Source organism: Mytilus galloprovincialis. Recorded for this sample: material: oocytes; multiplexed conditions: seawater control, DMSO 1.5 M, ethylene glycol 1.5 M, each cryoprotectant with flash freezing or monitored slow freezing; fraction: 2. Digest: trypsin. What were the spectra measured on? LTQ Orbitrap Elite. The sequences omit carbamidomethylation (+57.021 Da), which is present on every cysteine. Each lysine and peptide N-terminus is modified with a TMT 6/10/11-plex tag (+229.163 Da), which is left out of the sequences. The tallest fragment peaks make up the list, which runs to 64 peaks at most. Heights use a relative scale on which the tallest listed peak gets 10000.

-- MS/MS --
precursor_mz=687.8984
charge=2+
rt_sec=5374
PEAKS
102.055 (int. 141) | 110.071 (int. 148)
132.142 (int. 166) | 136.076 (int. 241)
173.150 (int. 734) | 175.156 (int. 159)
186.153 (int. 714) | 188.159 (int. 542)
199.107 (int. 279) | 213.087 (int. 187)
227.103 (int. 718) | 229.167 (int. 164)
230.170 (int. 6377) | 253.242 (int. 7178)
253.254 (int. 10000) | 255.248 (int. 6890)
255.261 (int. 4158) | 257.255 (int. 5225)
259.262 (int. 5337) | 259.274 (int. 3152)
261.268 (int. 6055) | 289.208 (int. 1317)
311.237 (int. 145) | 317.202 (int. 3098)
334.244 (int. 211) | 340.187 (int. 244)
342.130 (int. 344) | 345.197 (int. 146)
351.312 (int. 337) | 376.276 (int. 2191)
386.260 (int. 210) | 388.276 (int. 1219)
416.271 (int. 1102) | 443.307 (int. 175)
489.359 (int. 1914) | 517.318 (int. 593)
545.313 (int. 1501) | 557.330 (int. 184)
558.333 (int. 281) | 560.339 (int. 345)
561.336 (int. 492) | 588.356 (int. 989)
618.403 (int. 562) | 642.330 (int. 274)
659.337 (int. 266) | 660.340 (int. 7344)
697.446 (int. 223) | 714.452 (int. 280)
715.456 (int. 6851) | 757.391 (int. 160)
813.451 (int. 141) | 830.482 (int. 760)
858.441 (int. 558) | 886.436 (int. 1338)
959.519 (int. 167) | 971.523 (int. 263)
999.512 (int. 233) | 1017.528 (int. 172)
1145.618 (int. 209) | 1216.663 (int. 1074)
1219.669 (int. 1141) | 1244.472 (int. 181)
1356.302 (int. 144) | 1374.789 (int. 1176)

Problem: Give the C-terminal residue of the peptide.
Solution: Lysine, written K.

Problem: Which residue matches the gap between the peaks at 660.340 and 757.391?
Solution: Between the peaks lies a gap of 97.051, matching proline (P), for which the residue mass is 97.053.

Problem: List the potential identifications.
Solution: SVEDPELK
Certainty: confident, 99%
Not ruled out: none

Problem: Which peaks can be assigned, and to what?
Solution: 376.276: y1, 489.359: y2, 618.403: y3, 715.456: y4, 830.482: y5, 959.519: y6, 317.202: b1, 416.271: b2, 545.313: b3, 660.340: b4, 757.391: b5, 886.436: b6, 999.512: b7, 697.446: y4-H2O, 813.451: y5-NH3, 642.330: b4-H2O, 289.208: a1, 388.276: a2, 517.318: a3, 858.441: a6, 971.523: a7, 1374.789: precursor, 340.187: int. PEL, 342.130: int. EDP, 102.055: imm(E), 230.170: whole tag

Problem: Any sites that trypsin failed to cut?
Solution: It has none.

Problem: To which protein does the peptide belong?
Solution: Peptidase M24 domain-containing protein (MGAL_10B088931, A0A8B6DFV3), residues 346 to 353.